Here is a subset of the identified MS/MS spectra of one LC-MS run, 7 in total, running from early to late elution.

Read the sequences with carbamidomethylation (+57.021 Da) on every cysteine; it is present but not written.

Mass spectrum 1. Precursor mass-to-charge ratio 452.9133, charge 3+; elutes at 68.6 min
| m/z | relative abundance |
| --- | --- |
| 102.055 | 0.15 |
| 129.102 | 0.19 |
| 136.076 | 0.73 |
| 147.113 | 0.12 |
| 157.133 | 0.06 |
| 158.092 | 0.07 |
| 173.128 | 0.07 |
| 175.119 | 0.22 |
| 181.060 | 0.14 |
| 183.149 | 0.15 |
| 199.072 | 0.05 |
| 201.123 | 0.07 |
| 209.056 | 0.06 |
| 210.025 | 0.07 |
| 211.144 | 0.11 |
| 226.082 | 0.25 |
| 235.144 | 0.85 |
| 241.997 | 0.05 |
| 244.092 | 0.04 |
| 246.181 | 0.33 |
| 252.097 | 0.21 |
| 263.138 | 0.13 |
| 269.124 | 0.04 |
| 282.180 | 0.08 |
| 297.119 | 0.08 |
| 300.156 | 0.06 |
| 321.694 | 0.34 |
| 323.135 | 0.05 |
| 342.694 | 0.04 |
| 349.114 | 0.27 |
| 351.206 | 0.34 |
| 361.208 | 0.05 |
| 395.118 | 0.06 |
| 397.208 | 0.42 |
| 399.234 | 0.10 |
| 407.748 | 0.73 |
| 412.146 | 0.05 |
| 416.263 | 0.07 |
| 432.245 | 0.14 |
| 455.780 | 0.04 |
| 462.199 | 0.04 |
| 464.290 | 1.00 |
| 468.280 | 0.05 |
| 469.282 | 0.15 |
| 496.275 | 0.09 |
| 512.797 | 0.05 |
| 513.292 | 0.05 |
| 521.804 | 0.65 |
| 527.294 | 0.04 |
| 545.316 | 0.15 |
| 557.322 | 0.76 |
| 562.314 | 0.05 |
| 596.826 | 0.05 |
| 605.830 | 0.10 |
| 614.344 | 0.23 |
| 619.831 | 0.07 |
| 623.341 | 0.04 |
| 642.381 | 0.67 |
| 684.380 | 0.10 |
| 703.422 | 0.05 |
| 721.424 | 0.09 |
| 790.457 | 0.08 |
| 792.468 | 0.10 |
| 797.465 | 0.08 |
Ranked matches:
  ENADIIREQIR: 0.99
Error: +1.7 ppm | Order taken from the database: R7-E8, Q9-I10
Fragment assignments:
- 102.055: a1
- 158.092: y1-NH3
- 175.119: y1
- 226.082: b2-H2O
- 244.092: b2
- 297.119: b3-H2O
- 300.156: internal ADI
- 342.694: y5-NH3++
- 351.206: y5++
- 399.234: y3-NH3
- 407.748: y6++
- 412.146: b4-H2O
- 416.263: y3
- 455.780: y7-NH3++
- 464.290: y7++
- 512.797: y8-H2O++
- 513.292: y8-NH3++
- 521.804: y8++
- 527.294: y4-H2O
- 557.322: y9++
- 605.830: y10-NH3++
- 614.344: y10++
- 684.380: y5-NH3
- 797.465: y6-NH3

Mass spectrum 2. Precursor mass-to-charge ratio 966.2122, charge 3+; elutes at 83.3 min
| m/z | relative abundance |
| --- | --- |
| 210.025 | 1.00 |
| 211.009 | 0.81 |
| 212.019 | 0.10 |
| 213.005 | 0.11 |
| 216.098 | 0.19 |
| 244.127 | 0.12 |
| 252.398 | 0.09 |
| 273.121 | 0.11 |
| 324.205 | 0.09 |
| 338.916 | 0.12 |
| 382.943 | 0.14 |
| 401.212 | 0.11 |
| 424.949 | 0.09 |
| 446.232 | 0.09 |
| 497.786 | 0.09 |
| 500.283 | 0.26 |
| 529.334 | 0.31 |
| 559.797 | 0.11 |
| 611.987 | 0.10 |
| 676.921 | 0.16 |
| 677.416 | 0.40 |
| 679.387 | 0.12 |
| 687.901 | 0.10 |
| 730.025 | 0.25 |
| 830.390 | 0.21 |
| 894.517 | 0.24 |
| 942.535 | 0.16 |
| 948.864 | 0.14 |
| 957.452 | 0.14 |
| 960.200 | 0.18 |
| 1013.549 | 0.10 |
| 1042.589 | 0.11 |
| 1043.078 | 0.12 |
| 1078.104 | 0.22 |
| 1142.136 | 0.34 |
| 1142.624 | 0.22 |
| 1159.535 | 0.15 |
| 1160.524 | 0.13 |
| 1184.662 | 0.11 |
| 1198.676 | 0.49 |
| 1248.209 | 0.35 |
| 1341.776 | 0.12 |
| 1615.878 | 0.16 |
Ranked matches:
  SQGKVLQATVVAVGSGGKGKSGEIEPVSVK: 0.90
Error: +4.1 ppm | Order taken from the database: S1-Q2, Q7-A8, T9-V13, G14-G17, K18-E25, P26-K30
Fragment assignments:
- 216.098: b2
- 244.127: internal VGS
- 273.121: b3
- 401.212: b4
- 497.786: b10-H2O++
- 500.283: b5
- 529.334: y5
- 679.387: y13++
- 894.517: y28+++
- 960.200: p-H2O+++
- 1043.078: y22++
- 1142.624: y24++
- 1184.662: b25++
- 1615.878: y17

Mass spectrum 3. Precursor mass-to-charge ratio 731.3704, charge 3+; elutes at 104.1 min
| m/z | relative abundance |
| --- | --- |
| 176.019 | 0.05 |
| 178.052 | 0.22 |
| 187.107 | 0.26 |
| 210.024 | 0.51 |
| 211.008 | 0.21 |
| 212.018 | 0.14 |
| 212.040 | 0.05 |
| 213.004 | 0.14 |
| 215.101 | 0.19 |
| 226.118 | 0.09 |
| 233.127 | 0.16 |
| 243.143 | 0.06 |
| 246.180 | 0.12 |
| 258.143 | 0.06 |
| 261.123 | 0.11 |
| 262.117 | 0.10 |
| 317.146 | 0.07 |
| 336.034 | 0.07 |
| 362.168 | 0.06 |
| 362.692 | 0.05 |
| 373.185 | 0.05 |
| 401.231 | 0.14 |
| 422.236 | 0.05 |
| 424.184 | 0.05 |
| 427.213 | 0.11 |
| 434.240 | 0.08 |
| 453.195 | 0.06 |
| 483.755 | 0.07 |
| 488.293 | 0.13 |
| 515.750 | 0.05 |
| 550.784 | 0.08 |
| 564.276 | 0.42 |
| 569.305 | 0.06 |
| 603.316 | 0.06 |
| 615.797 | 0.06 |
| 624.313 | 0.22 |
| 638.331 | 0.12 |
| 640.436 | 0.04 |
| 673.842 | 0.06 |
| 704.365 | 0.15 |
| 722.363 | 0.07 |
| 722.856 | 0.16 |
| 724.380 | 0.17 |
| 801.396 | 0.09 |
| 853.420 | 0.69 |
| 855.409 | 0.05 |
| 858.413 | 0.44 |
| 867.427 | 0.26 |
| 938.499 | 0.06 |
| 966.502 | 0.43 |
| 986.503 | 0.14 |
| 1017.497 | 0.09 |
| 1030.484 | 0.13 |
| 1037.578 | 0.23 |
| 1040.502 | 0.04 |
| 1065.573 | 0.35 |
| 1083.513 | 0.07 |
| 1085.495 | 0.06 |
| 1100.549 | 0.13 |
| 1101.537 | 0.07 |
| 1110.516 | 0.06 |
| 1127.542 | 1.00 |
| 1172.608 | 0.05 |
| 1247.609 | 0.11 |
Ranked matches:
  RMLPPEELVPYYTDAKNR: 0.90
Error: -9.2 ppm | Order taken from the database: R1-L3, P4-E6, A15-R18
Fragment assignments:
- 233.127: internal PY-CO
- 243.143: internal KN
- 261.123: internal PY
- 362.692: b6++
- 401.231: b3
- 424.184: internal PYY
- 427.213: b7++
- 453.195: internal PPEE
- 483.755: b8++
- 488.293: y4
- 515.750: y8++
- 564.276: y9++
- 603.316: y5
- 704.365: y6
- 724.380: b6
- 853.420: b7
- 867.427: y7
- 966.502: b8
- 1030.484: y8
- 1037.578: a9
- 1065.573: b9
- 1110.516: y9-NH3
- 1127.542: y9
Further peaks fit a co-eluting peptide: GSATKDFSVFFQK [z=2] - b4 317.146, y3 422.236, y4 569.305, y8 1017.497, b10 1040.502

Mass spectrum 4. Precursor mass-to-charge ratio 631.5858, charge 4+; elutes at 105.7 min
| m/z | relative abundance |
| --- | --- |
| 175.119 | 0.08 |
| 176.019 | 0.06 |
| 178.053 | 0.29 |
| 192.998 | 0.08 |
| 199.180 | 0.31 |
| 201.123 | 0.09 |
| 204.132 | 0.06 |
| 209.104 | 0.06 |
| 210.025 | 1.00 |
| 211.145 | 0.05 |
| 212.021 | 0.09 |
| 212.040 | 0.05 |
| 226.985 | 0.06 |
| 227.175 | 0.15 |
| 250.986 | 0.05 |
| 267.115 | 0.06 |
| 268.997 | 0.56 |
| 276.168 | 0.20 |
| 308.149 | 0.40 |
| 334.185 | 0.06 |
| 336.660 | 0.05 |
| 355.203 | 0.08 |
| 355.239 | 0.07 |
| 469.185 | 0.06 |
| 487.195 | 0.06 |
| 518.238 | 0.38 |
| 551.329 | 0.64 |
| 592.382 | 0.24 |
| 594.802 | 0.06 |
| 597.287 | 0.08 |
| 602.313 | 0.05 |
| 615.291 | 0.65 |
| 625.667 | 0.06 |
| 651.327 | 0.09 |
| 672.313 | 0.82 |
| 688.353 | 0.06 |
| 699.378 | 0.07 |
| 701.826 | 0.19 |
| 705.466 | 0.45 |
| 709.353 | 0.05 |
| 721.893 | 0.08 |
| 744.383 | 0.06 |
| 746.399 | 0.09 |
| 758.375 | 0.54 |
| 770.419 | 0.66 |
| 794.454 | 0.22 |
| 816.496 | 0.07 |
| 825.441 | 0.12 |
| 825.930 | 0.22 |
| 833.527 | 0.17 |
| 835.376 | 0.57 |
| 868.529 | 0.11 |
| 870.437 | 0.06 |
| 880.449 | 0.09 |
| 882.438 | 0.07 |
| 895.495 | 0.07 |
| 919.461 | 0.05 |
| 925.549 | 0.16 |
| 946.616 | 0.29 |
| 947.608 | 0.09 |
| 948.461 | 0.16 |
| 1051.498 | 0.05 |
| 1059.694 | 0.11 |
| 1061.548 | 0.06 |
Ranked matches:
  LPSGQYLQREEVDLTGSVPVHAK: 0.90
Error: +0.5 ppm | Order taken from the database: L1-P2, S3-G4, Q5-E11, V12-D13, G16-V18, P19-K23
Fragment assignments:
- 201.123: y2-NH3
- 211.145: b2
- 276.168: y5++
- 355.203: b4
- 551.329: y5
- 651.327: b11++
- 758.375: b13++
- 794.454: y8
- 870.437: b8-NH3
- 895.495: y9
Further peaks fit a co-eluting peptide: LLQPPKGVLLYGPPGCGK [z=3] - y2 204.132, b2 227.175, y5 518.238, y6 615.291, y7 672.313, b8 833.527, y8 835.376, y9 948.461, b10 1059.694, y10 1061.548

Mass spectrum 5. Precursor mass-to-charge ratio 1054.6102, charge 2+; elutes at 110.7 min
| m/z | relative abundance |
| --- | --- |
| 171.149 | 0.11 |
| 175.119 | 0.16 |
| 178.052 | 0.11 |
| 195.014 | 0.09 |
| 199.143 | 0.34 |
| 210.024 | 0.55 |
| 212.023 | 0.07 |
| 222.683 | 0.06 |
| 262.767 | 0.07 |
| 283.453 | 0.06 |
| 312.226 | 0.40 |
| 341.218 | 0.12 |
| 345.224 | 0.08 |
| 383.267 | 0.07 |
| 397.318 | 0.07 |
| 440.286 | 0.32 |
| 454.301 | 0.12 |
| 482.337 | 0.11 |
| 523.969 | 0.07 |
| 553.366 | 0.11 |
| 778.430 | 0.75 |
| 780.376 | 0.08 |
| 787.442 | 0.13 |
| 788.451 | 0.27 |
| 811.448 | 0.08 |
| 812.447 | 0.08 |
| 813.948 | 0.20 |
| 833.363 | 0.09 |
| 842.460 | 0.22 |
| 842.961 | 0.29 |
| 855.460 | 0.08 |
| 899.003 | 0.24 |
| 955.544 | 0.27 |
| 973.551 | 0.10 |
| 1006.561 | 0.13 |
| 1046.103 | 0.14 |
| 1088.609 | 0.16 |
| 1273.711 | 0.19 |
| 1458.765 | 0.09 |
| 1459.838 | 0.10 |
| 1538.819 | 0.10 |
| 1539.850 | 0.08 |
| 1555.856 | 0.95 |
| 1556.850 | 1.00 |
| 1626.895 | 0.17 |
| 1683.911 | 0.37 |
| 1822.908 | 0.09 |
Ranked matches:
  VVLLGAPNAGKSTLSNQLLGR: 0.99
Error: -2.6 ppm | Order taken from the database: P7-A9, G10-K11, S12-L14, S15-L18, L19-G20
Fragment assignments:
- 171.149: a2
- 175.119: y1
- 199.143: b2
- 312.226: b3
- 345.224: y3
- 383.267: internal VLLG
- 482.337: b5
- 553.366: b6
- 778.430: y15++
- 787.442: y7
- 813.948: y16++
- 842.460: y17++
- 842.961: y17++ M+1
- 899.003: y18++
- 955.544: y19++
- 1046.103: p-NH3++
- 1088.609: y10
- 1273.711: y12
- 1538.819: y15-NH3
- 1555.856: y15
- 1556.850: y15 M+1
- 1626.895: y16
- 1683.911: y17

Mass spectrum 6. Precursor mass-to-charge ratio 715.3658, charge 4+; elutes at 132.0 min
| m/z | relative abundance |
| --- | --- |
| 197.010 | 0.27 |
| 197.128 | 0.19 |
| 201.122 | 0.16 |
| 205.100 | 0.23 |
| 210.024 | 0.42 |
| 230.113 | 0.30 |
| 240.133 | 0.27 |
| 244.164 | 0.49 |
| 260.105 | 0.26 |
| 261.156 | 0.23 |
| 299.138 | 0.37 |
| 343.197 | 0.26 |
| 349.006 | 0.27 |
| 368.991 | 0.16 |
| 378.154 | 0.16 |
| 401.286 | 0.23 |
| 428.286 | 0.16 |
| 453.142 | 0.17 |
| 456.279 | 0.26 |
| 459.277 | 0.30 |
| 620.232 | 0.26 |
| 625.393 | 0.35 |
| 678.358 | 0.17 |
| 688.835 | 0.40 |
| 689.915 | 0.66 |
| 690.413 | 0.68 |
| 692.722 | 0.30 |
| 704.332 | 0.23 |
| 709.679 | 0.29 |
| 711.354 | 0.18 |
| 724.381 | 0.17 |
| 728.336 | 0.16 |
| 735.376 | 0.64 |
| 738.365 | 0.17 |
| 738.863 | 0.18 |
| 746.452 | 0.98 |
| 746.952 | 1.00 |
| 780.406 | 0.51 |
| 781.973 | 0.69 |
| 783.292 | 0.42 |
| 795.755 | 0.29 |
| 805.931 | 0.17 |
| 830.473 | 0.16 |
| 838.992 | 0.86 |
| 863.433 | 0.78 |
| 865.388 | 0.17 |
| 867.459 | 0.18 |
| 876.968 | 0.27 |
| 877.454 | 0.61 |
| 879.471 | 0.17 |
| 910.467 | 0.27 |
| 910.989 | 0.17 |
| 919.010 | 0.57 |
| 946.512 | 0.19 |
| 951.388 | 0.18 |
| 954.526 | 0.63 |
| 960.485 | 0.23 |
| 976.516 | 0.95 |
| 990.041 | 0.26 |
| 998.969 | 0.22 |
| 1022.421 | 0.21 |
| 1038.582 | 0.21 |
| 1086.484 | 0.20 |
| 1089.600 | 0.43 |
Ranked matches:
  DSKCEYPAACNALETLLIHRDLLR: 0.90
Error: +4.4 ppm | Order taken from the database: D1-E5, T15-D21, L22-R24
Fragment assignments:
- 240.133: internal PAA
- 401.286: y3
- 453.142: internal CEY
- 620.232: b5
- 625.393: y10++
- 689.915: y11++
- 690.413: y11++ M+1
- 692.722: y18+++
- 746.452: y12++
- 746.952: y12++ M+1
- 781.973: y13++
- 783.292: b6
- 830.473: y14-NH3++
- 838.992: y14++
- 919.010: y15++
- 951.388: b8
- 954.526: y16++
- 990.041: y17++
- 1022.421: b9
- 1038.582: y18++

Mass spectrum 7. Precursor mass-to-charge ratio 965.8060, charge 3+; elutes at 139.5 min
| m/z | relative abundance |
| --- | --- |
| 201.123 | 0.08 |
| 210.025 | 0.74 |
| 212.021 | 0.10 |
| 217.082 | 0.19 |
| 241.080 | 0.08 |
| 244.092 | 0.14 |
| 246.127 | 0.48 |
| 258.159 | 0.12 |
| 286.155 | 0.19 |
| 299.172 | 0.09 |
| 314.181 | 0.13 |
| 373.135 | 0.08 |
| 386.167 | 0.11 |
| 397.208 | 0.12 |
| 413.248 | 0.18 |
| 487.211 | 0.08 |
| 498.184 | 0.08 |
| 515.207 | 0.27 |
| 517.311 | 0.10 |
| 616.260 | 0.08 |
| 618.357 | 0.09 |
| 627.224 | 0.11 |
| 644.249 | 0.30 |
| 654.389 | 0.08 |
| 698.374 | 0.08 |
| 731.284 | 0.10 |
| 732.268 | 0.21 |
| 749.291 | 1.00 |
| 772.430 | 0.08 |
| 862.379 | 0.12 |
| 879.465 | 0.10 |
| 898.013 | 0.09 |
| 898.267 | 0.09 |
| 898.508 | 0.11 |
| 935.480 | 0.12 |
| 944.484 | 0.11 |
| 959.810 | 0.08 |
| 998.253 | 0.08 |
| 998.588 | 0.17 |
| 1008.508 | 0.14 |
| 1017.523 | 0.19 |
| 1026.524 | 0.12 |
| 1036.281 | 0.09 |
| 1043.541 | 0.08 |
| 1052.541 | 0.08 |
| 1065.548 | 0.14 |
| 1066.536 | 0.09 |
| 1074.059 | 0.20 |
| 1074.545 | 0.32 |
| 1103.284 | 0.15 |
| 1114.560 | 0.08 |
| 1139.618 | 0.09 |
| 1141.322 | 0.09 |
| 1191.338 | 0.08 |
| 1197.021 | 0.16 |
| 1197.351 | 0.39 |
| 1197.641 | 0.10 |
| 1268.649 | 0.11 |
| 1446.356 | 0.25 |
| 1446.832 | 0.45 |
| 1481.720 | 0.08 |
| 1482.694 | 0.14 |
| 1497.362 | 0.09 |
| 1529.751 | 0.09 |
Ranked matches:
  NKAVQLENELENFTKQFLPSSNEES: 0.90
Error: +1.0 ppm | Order taken from the database: N1-A3, Q5-L6, E7-E9, N12-F13, T14-F17, P19-S25
Fragment assignments:
- 217.082: y2-H2O
- 299.172: internal AVQ
- 314.181: b3
- 373.135: internal ENE
- 386.167: internal PSSN
- 413.248: b4
- 515.207: internal PSSNE
- 517.311: internal KQFL
- 644.249: internal PSSNEE
- 654.389: b6
- 731.284: y7-H2O
- 732.268: y7-NH3
- 749.291: y7
- 862.379: y8
- 879.465: b8-H2O
- 935.480: b16-NH3++
- 959.810: p-H2O+++
- 1008.508: b9-H2O
- 1017.523: b17++
- 1026.524: b9
- 1065.548: b18-NH3++
- 1074.059: b18++
- 1139.618: b10
- 1268.649: b11
- 1529.751: b13

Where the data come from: Species in the dataset: Homo sapiens and Mus musculus. Digestion enzyme: trypsin. Instrument = Q Exactive.